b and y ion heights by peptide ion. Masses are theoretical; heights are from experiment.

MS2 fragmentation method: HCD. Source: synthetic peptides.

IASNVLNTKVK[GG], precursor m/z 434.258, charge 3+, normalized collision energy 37
131.081  10 (y1 2+);
185.128  93 (b2);
261.156  83 (y1);
295.187  2 (y4 2+);
360.224  100 (y2);
386.203  31 (b4);
458.285  8 (y7 2+);
485.272  37 (b5);
488.319  61 (y3);
589.367  68 (y4);
703.410  65 (y5);
816.494  39 (y6);
915.562  7 (y7)

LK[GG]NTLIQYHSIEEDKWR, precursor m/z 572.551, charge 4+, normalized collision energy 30
175.119  11 (y1);
245.126  3 (y5 3+);
245.150  8 (y3 2+);
286.164  4 (b4 2+);
302.664  31 (y4 2+);
342.706  4 (b5 2+);
356.229  17 (b2);
361.198  27 (y2);
367.185  9 (y5 2+);
399.248  2 (b6 2+);
400.532  12 (y9 3+);
431.706  4 (y6 2+);
454.886  8 (y10 3+);
470.272  10 (b3);
488.248  3 (y7 2+);
489.293  26 (y3);
497.572  5 (y11 3+);
531.764  23 (y8 2+);
535.267  17 (y12 3+);
571.320  44 (b4);
572.962  7 (y13 3+);
600.294  85 (y9 2+);
604.320  15 (y4);
606.644  8 (y14 3+);
613.338  2 (b9 2+);
644.659  11 (y15 3+);
656.854  3 (b10 2+);
681.826  73 (y10 2+);
684.404  66 (b5);
713.396  3 (b11 2+);
725.371  27 (y16 3+);
733.363  17 (y5);
745.855  78 (y11 2+);
777.917  5 (b12 2+);
797.488  19 (b6);
802.397  100 (y12 2+);
842.439  4 (b13 2+);
858.939  42 (y13 2+);
862.405  23 (y6);
909.463  12 (y14 2+);
925.547  6 (b7);
966.484  9 (y15 2+);
975.489  14 (y7);
1062.521  36 (y8);
1199.580  10 (y9);
1362.644  4 (y10)

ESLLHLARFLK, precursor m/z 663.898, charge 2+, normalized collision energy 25
147.113  34 (y1);
217.082  4 (b2);
260.197  17 (y2);
330.166  33 (b3);
407.265  8 (y3);
442.777  52 (y7 2+);
460.769  9 (b8 2+);
499.319  33 (y8 2+);
534.303  41 (b9 2+);
555.861  19 (y9 2+);
563.366  16 (y4);
580.309  30 (b5);
590.846  100 (b10 2+);
599.377  36 (y10 2+);
634.404  59 (y5);
693.393  26 (b6);
747.488  69 (y6);
764.430  6 (b7);
884.547  91 (y7);
920.531  15 (b8);
997.631  8 (y8);
1067.600  8 (b9);
1180.684  32 (b10)

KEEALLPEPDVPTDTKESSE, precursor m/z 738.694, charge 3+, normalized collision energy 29
148.060  8 (y1);
235.092  6 (y2);
258.145  2 (b2);
322.124  2 (y3);
387.187  2 (b3);
391.226  1 (b7 2+);
458.225  4 (b4);
497.222  100 (y9 2+);
546.756  7 (y10 2+);
561.787  2 (b10 2+);
571.309  21 (b5);
579.262  7 (y5);
611.322  2 (b11 2+);
652.796  18 (y12 2+);
680.310  13 (y6);
684.393  72 (b6);
765.844  6 (y14 2+);
781.445  2 (b7);
795.337  15 (y7);
822.386  2 (y15 2+);
896.384  17 (y8);
910.488  41 (b8);
993.437  85 (y9);
1092.505  4 (y10);
1122.568  28 (b10);
1207.532  1 (y11);
1221.636  20 (b11);
1304.585  5 (y12)

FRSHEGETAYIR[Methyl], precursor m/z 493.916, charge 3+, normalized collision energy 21
189.135  10 (y1);
264.638  17 (b4 2+);
302.219  9 (y2);
319.187  10 (y5 2+);
329.159  53 (b5 2+);
357.670  24 (b6 2+);
422.191  100 (b7 2+);
465.282  40 (y3);
472.715  52 (b8 2+);
476.740  11 (y8 2+);
508.233  32 (b9 2+);
528.268  45 (b4);
536.319  43 (y4);
589.765  10 (b10 2+);
637.367  59 (y5);
657.310  5 (b5);
766.409  13 (y6);
823.431  35 (y7);
843.374  11 (b7);
952.473  5 (y8)

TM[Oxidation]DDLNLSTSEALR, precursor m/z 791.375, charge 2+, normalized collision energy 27
175.119  10 (y1);
249.090  32 (b2);
288.203  6 (y2);
359.240  11 (y3);
364.117  13 (b3);
479.144  32 (b4);
488.283  7 (y4);
575.315  17 (y5);
592.228  15 (b5);
676.362  27 (y6);
706.271  12 (b6);
740.851  3 (y13 2+);
763.394  100 (y7);
819.355  15 (b7);
876.479  43 (y8);
906.387  2 (b8);
990.521  55 (y9);
1103.605  16 (y10);
1218.632  10 (y11);
1333.659  38 (y12)

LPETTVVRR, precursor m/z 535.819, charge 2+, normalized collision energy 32
175.119  22 (y1);
211.144  5 (b2);
331.220  2 (y2);
340.187  3 (b3);
366.230  17 (y6 2+);
430.288  3 (y3);
430.751  7 (y7 2+);
479.277  100 (y8 2+);
529.357  4 (y4);
630.405  5 (y5);
731.452  7 (y6);
860.495  8 (y7);
896.520  11 (b8);
957.548  3 (y8)

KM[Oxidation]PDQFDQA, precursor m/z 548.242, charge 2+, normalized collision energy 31
218.114  24 (y2);
276.138  61 (b2);
308.642  15 (b5 2+);
333.140  10 (y3);
382.176  6 (b6 2+);
439.689  12 (b7 2+);
488.217  50 (b4);
616.276  100 (b5);
763.344  34 (b6);
820.347  6 (y7);
878.371  65 (b7);
1006.430  3 (b8)

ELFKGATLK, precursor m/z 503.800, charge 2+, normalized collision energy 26
147.113  47 (y1);
243.134  38 (b2);
260.197  12 (y2);
309.203  3 (y6 2+);
361.245  6 (y3);
382.737  50 (y7 2+);
390.202  5 (b3);
432.282  4 (y4);
439.279  34 (y8 2+);
489.303  73 (y5);
518.297  2 (b4);
617.398  53 (y6);
646.356  5 (b6);
747.404  11 (b7);
764.466  100 (y7);
860.488  16 (b8);
877.551  3 (y8)

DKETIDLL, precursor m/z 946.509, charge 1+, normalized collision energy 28
244.129  19 (b2);
245.186  4 (y2);
360.213  5 (y3);
373.172  35 (b3);
473.297  2 (y4);
474.219  53 (b4);
574.345  7 (y5);
587.304  76 (b5);
702.330  100 (b6);
703.387  4 (y6);
815.415  95 (b7);
831.482  9 (y7)

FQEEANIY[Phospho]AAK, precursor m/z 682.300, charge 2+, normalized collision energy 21
147.113  7 (y1);
218.150  4 (y2);
276.134  100 (b2);
289.187  7 (y3);
405.177  28 (b3);
532.217  21 (y4);
534.219  17 (b4);
544.737  5 (y9 2+);
605.257  10 (b5);
608.766  23 (y10 2+);
645.301  9 (y5);
719.299  3 (b6);
759.344  25 (y6);
830.381  37 (y7);
832.384  6 (b7);
959.423  34 (y8);
1075.413  4 (b8);
1088.466  100 (y9);
1146.450  3 (b9);
1217.487  5 (b10)

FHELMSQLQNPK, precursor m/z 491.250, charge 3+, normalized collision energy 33
147.113  9 (y1);
243.637  2 (y4 2+);
244.166  69 (y2);
285.135  61 (b2);
300.179  6 (y5 2+);
329.655  2 (b5 2+);
358.208  40 (y3);
373.171  8 (b6 2+);
414.177  100 (b3);
486.267  59 (y4);
527.261  86 (b4);
599.351  94 (y5);
658.302  38 (b5);
727.410  9 (y6);
745.334  11 (b6);
814.442  18 (y7);
873.392  10 (b7);
986.476  1 (b8)